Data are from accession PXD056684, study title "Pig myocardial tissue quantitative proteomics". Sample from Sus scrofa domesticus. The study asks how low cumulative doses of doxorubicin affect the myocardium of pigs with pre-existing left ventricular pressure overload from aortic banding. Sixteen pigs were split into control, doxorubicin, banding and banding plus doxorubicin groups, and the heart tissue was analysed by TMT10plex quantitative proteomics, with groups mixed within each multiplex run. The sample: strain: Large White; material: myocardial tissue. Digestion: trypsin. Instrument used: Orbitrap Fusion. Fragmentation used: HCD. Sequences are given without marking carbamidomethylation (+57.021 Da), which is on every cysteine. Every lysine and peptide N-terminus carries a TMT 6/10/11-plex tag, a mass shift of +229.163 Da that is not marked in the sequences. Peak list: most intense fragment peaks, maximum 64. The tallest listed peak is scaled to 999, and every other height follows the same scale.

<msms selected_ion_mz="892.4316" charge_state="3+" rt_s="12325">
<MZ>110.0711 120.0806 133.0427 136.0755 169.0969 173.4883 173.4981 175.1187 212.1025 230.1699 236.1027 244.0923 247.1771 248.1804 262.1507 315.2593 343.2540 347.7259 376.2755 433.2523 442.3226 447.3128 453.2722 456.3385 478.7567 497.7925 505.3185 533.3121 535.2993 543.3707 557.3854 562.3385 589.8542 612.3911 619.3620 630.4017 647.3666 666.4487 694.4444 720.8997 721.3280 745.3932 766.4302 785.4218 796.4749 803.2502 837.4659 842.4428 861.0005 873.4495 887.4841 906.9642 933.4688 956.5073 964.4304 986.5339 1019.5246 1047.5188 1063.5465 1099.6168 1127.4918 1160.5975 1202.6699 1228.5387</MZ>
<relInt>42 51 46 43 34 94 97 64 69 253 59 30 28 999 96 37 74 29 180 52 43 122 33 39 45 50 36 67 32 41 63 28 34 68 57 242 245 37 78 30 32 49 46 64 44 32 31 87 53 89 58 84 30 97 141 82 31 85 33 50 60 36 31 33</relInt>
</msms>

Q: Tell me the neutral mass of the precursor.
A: With 1.00728 as the proton mass, (m/z − 1.00728) × 3 = 2674.273 Da.

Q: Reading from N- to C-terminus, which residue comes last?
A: Residue: arginine (R).

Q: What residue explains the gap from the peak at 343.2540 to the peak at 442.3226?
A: The two peaks differ by 99.0686; this matches valine (V), residue mass 99.0684.

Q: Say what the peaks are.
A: 175.1187 [y_1], 721.3280 [y_6], 964.4304 [y_8], 1127.4918 [y_9], 1228.5387 [y_10], 343.2540 [b_1], 442.3226 [b_2], 543.3707 [b_3], 630.4017 [b_4], 887.4841 [b_6], 1047.5188 [b_7], 1160.5975 [b_8], 612.3911 [b_4-H2O], 315.2593 [a_1], 1019.5246 [a_7], 133.0427 [C(cam) immonium], 136.0755 [Y immonium], 230.1699 [cleaved tag]

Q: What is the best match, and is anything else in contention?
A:
  LVTSPCCIVTSTYGWTANMER (99%)

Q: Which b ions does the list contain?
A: b1, b2, b3, b4, b6, b7 and b8.

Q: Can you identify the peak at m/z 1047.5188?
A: At m/z 1047.5188 the ion is b_7, which denotes the first 7 residues (LVTSPCC), charge 1+.